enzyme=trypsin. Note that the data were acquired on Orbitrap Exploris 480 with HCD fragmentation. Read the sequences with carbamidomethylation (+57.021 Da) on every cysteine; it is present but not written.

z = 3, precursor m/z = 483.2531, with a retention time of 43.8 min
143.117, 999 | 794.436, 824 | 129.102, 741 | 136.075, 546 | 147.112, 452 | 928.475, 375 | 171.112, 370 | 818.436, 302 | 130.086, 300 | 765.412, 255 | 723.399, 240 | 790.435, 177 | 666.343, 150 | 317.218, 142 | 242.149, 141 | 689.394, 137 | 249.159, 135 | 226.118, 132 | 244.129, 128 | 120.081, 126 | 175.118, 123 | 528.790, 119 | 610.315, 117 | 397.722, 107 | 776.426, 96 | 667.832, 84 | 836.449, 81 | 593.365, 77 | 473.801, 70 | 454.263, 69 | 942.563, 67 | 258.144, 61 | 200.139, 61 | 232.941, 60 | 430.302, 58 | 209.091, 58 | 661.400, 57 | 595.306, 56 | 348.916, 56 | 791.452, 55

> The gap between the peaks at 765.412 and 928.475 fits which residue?
Delta = 163.063; match: tyrosine (Y) (residue mass 163.063).

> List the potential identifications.
IYDKYGDYIGIK (prob. 0.99)

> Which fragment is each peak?
129.10 = y(1)-H2O | 130.09 = y(1)-NH3 | 136.08 = Y immonium | 147.11 = y(1) | 249.16 = a(2) | 317.22 = y(3) | 430.30 = y(4) | 528.79 = y(9)²⁺ | 593.37 = y(5) | 667.83 = y(11)²⁺ | 765.41 = y(7) | 928.48 = y(8)

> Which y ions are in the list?
y1, y3, y4, y5, y7, y8, y9 and y11.

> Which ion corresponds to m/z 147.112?
The peak at m/z 147.112 is the ion y(1), which here means the last residue (K), charge 1+.

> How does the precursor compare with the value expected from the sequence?
m/z calculated: 483.2538. Resulting error: -1.4 ppm.

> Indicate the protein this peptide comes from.
PLAT domain-containing protein (HID58_056345, A0ABQ8APC1, Brassica napus), residues 50 to 61 (other genes whose proteins hold it: 2).